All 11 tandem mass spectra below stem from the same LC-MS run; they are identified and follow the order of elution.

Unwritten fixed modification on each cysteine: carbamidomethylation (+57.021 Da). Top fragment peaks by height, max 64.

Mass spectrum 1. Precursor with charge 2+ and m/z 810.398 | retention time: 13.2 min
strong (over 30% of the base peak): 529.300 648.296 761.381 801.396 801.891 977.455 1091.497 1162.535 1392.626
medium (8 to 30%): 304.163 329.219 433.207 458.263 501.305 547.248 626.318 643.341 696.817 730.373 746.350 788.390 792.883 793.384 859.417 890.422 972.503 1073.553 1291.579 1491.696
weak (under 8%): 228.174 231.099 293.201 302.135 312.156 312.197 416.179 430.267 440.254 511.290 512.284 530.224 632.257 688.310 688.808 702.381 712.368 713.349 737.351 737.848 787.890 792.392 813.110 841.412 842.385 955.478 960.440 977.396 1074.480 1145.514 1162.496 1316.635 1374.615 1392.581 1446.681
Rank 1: KVTEANSELTNEER
Probability correct: 99%
Modified residues: none
Calculated mass: 1618.7798 Da
Order taken from the database: E13-R14
Ion assignments:
228.174	b2
231.099	internal-TE
302.135	internal-TEA
304.163	y2
329.219	b3
416.179	y3-17
430.267	a4
433.207	y3
440.254	b4-18
458.263	b4
501.305	a5
511.290	b5-18
529.300	b5
530.224	y4-17
547.248	y4
626.318	b6-17
643.341	b6
648.296	y5
688.310	y12-17^2
688.808	y12-17^2+i
696.817	y12^2
702.381	a7
712.368	b7-18
713.349	b7-17
730.373	b7
737.351	y13-18^2
737.848	y13-18^2+i
746.350	y13^2
761.381	y6
801.396	prec-18^2
801.891	prec-17^2
841.412	b8-18
842.385	b8-17
859.417	b8
890.422	y7
955.478	b9-17
972.503	b9
977.455	y8
1073.553	b10
1074.480	y9-17
1091.497	y9
1145.514	y10-17
1162.535	y10
1291.579	y11
1316.635	b12
1374.615	y12-18
1392.626	y12
1491.696	y13

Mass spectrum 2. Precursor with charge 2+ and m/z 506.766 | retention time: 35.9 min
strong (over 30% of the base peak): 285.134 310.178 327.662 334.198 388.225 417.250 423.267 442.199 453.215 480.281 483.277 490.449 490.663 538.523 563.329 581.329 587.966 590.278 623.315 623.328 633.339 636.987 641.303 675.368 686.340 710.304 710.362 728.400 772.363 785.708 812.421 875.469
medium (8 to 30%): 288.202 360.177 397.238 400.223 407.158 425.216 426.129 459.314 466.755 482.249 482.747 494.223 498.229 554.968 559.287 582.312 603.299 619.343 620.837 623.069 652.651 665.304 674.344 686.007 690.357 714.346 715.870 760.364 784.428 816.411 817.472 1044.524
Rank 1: HFFTGLYK
Probability correct: 99%
Modified residues: none
Calculated mass: 1011.5178 Da
Order taken from the database: Y7-K8
Ion assignments:
285.134	b2
310.178	y2
423.267	y3
480.281	y4
563.329	y5-18
581.329	y5
590.278	b5
728.400	y6
875.469	y7

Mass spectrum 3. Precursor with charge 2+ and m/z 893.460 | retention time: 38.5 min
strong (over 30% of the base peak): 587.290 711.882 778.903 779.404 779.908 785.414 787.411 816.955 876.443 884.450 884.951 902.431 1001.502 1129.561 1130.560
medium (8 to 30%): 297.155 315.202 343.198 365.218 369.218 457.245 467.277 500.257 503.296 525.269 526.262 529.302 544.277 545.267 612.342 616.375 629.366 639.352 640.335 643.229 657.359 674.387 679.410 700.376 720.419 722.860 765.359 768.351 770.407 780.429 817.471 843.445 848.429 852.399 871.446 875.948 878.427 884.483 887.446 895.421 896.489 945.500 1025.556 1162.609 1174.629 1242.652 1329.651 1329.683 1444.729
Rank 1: TQLNSLQVDSLSSTHR
Probability correct: 99%
Modified residues: none
Calculated mass: 1784.9017 Da
Order taken from the database: T1-Q2, S13-R16
Ion assignments:
315.202	a3
343.198	b3
457.245	b4
500.257	y4
526.262	b5-18
544.277	b5
587.290	y5
629.366	a6
639.352	b6-18
640.335	b6-17
657.359	b6
700.376	y6
770.407	y14-17^2
778.903	y14^2
779.404	y14^2+i
779.908	y14^2+2i
785.414	b7
787.411	y7
884.450	prec-18^2
884.483	b8
884.951	prec-17^2
902.431	y8
1001.502	y9
1129.561	y10
1130.560	y10+i
1242.652	y11
1329.683	y12

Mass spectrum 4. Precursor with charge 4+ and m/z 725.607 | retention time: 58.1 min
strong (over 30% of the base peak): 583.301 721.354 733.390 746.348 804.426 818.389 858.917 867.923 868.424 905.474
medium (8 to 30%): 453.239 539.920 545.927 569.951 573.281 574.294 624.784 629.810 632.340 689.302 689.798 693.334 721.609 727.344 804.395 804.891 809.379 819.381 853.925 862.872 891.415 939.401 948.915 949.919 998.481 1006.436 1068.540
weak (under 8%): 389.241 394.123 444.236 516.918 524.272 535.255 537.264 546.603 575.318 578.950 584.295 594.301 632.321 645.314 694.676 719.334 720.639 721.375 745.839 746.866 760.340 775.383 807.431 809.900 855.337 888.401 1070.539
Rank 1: GKAEAHFEIHHYAGSVPYTATGWLEK
Probability correct: 90%
Modified residues: none
Calculated mass: 2898.4089 Da
Order taken from the database: G1-H6, F7-G14, L24-K26
Ion assignments:
389.241	y3
444.236	y8-18^2
453.239	y8^2
516.918	b14^3
545.927	b15^3
574.294	y10-18^2
575.318	y4
578.950	b16^3
583.301	y10^2
594.301	b6
632.340	y5
721.354	prec-17^4
721.609	prec-17^4+i
733.390	y6
804.426	y7
809.379	b15-18^2
818.389	b15^2
858.917	b16-18^2
867.923	b16^2
868.424	b16^2+i
905.474	y8
1068.540	y9

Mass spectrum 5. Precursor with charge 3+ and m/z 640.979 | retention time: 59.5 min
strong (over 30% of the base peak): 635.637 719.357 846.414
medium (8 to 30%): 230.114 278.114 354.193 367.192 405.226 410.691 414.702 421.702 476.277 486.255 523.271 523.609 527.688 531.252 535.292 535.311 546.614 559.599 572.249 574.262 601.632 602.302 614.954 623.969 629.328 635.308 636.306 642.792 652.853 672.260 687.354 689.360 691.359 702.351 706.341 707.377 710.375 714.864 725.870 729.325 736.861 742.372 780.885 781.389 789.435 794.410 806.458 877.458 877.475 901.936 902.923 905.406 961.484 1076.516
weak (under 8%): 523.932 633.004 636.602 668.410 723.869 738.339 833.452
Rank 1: TQMNELKDEINELTDK
Probability correct: 90%
Modified residues: none
Calculated mass: 1919.9146 Da
Order taken from the database: T1-Q2, E5-K7, E9-I10, N11-E12, L13-K16
Ion assignments:
230.114	b2
414.702	b7-17^2
476.277	y4
486.255	internal-ELKD
635.308	prec-17^3
714.864	y12-18^2
719.357	y6
723.869	y12^2
780.885	y13^2
781.389	y13^2+i
846.414	y14^2
901.936	y15-17^2
961.484	y8
1076.516	y9

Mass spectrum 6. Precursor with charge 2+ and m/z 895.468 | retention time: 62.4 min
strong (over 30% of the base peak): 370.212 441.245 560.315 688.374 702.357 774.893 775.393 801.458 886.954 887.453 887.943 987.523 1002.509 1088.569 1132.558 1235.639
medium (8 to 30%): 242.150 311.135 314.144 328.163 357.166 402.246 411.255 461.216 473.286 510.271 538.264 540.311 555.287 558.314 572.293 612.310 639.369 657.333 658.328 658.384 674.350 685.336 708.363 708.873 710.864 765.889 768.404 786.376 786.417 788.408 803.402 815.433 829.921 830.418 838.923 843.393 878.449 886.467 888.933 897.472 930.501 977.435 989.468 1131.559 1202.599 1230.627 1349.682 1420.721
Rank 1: LQQANFTGELQSALNR
Probability correct: 99%
Modified residues: none
Calculated mass: 1788.9119 Da
Order taken from the database: L14-R16
Ion assignments:
242.150	b2
314.144	internal-QAN
328.163	internal-QQA
370.212	b3
402.246	y3
441.245	b4
461.216	internal-QANF
473.286	y4
538.264	b5-17
555.287	b5
560.315	y5
685.336	b6-17
688.374	y6
702.357	b6
710.864	y13^2
765.889	y14-18^2
774.893	y14^2
775.393	y14^2+i
786.376	b7-17
801.458	y7
803.402	b7
829.921	y15-18^2
830.418	y15-18^2+i
838.923	y15^2
843.393	b8-17
886.467	prec-18^2
886.954	prec-17^2
887.453	prec-17^2+i
930.501	y8
987.523	y9
989.468	b9
1088.569	y10
1235.639	y11
1349.682	y12
1420.721	y13
Likely also present: TITLEVEPSDTIENVK, charge 2, m/z 894.47; its peaks: b5 558.314, y9 1002.509, y10 1131.559, y11 1230.627

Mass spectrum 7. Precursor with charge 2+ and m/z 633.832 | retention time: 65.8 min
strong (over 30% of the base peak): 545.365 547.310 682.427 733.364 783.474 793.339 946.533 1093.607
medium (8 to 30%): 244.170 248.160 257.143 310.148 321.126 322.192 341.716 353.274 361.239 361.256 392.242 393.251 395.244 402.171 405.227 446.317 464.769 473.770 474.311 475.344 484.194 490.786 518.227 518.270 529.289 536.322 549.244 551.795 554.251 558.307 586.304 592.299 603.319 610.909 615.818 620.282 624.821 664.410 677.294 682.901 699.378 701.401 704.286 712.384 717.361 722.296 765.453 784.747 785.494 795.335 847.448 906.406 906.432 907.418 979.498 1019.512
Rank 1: (+42.01)-MFYTHAILTK
Probability correct: 99%
Modified residues: acetylation on the N-terminus
Calculated mass: 1265.6478 Da
Order taken from the database: T9-K10
Ion assignments:
248.160	y2
321.126	b2
341.716	y6^2
361.239	y3
392.242	y7^2
464.769	y8-18^2
473.770	y8^2
484.194	b3
545.365	y5
547.310	y9^2
549.244	internal-FYTH
624.821	prec-18^2
664.410	y6-18
682.427	y6
704.286	b5-18
722.296	b5
765.453	y7-18
783.474	y7
793.339	b6
906.406	b7
907.418	b7+i
946.533	y8
1019.512	b8
1093.607	y9

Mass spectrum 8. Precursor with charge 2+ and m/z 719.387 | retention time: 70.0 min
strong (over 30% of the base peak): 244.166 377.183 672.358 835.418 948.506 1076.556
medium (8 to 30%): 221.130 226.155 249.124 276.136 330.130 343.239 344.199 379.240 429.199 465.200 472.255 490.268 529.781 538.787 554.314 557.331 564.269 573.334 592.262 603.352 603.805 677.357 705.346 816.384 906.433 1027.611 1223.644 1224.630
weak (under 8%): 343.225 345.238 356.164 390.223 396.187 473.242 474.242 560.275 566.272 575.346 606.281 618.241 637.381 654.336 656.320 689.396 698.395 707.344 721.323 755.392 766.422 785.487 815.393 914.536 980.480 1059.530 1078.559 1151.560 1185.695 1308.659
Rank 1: ITFQLYDDVVPK
Probability correct: 99%
Modified residues: none
Calculated mass: 1436.7551 Da
Order taken from the database: I1-T2, D8-V9, P11-K12
Ion assignments:
221.130	internal-TF-28
226.155	y2-18
244.166	y2
249.124	internal-TF
276.136	internal-FQ
330.130	internal-DDV
343.239	y3
344.199	b3-18
377.183	internal-TFQ
429.199	internal-DDVV
472.255	b4-18
473.242	b4-17
490.268	b4
529.781	y9-18^2
538.787	y9^2
557.331	y5
603.352	b5
603.805	y10-17^2
672.358	y6
766.422	b6
835.418	y7
948.506	y8
1059.530	y9-17
1076.556	y9
1223.644	y10

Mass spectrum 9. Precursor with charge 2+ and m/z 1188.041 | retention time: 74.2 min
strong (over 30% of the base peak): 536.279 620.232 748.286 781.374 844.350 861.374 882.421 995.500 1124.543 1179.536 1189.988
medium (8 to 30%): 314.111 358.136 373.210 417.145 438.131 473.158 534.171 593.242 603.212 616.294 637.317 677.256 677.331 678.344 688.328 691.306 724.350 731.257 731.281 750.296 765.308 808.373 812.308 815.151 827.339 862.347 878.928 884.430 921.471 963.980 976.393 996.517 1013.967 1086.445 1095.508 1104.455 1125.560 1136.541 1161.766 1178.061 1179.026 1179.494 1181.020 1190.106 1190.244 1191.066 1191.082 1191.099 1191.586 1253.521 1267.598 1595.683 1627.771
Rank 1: ADANDFQIDQFEVTGSTYEPK
Probability correct: 90%
Modified residues: none
Calculated mass: 2374.0601 Da
Order taken from the database: A1-V13, E19-K21
Ion assignments:
373.210	y3
536.279	y4
637.317	y5
724.350	y6
781.374	y7
882.421	y8
1179.026	prec-18^2
1179.536	prec-17^2

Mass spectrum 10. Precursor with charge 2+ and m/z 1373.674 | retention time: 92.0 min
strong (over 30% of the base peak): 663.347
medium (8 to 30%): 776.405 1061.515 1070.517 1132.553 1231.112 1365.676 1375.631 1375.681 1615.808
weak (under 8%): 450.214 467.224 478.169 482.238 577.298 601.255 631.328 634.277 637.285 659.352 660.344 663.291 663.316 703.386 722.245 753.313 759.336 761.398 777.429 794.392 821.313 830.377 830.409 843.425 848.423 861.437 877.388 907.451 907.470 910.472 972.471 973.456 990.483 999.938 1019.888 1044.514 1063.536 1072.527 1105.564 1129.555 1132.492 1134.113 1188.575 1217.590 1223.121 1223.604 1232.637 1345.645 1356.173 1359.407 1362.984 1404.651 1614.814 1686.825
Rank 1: DGIPIYTTEAAPINGYYMIPVYER
Probability correct: 90%
Modified residues: none
Calculated mass: 2745.3360 Da
Order taken from the database: D1-I3, P4-Y6, P12-I13, N14-Y17, M18-I19, P20-V21, Y22-R24
Ion assignments:
467.224	y3
659.352	b6
663.347	y5
843.425	y14^2
861.437	b8
907.470	y7
972.471	b9-18
990.483	b9
1044.514	y18^2
1061.515	b10
1132.553	b11
1231.112	y21^2
1404.651	y11
1614.814	y13
1615.808	y13+i

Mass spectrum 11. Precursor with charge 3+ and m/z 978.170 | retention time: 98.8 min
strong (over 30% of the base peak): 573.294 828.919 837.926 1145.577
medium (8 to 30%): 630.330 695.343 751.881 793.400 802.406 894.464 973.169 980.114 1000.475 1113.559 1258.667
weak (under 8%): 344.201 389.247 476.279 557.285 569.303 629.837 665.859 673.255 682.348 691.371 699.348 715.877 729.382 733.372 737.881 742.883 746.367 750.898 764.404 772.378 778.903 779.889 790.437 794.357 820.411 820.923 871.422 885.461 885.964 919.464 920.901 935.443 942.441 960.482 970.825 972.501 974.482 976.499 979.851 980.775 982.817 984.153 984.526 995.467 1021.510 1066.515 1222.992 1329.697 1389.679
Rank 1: TSSEHMLTLLEFLTALPEEVNTSTIR
Probability correct: 90%
Modified residues: none
Calculated mass: 2931.4899 Da
Order taken from the database: T1-M6, L7-L9, E11-F12, P17-E19, N21-T22, T24-R26
Ion assignments:
389.247	y3
476.279	y4
557.285	b10^2
573.294	y10^2
629.837	y11^2
673.255	b6
691.371	y6
695.343	b12^2
715.877	y13^2
742.883	b13-18^2
751.881	b13^2
790.437	y7
793.400	b14-18^2
802.406	b14^2
828.919	b15-18^2
837.926	b15^2
885.461	b16-18^2
885.964	b16-18^2+i
894.464	b16^2
972.501	prec-17^3
1000.475	b9
1113.559	b10
1145.577	y10
1258.667	y11
1329.697	y12
1389.679	b12

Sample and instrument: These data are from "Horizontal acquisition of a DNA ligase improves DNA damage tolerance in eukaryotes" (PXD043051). The analysed material came from Adineta vaga. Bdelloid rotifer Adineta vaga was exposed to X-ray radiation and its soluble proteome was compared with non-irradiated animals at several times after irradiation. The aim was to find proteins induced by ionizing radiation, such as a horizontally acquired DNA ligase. Recorded for this sample: material: whole animal soluble protein extract. The peptides come from proteins digested with trypsin. Data acquired on timsTOF Pro.